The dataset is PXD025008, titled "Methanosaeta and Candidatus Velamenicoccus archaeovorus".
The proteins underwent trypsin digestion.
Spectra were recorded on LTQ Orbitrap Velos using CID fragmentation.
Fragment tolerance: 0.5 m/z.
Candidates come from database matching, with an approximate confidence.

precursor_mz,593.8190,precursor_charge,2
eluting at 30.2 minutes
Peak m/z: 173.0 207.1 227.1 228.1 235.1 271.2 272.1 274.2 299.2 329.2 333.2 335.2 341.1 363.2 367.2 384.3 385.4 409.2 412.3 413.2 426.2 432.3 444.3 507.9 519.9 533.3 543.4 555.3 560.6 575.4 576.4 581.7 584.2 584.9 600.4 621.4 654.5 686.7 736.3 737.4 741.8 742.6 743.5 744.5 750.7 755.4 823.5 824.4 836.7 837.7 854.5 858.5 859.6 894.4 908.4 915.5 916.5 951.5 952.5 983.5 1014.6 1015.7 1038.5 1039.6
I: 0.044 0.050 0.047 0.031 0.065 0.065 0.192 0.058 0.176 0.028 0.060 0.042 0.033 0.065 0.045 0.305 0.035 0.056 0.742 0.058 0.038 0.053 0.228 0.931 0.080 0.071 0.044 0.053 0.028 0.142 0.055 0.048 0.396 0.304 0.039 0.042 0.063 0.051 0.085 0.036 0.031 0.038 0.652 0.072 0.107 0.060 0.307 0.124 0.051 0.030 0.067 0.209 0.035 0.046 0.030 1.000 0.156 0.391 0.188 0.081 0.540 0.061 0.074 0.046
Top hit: TAVGDPITVEGK, almost certain
PTMs: none | Elemental formula: C51H87N13O19 | Precursor error: -0.6 ppm | Explained intensity: 53% | Cleavages seen: 9 of 11 | Neutral mass: 1185.623 Da | Residues whose order the peaks leave open: P6-I7, G11-K12
Annotation:
ion	m/z
y9	915.5
y10(2+)	507.9
y7	743.5
y10	1014.6
parent-H2O(2+)	584.9
b5	444.3
y8	858.5
b3	272.1
y9 isotope	916.5
b10	983.5
y7 isotope	744.5
y5	533.3
b9	854.5
b7	654.5
y10 isotope	1015.7
b8	755.4
y3	333.2
y4	432.3
y11(2+)	543.4
b2	173.0
b5-H2O	426.2
y8 isotope	859.6
b4	329.2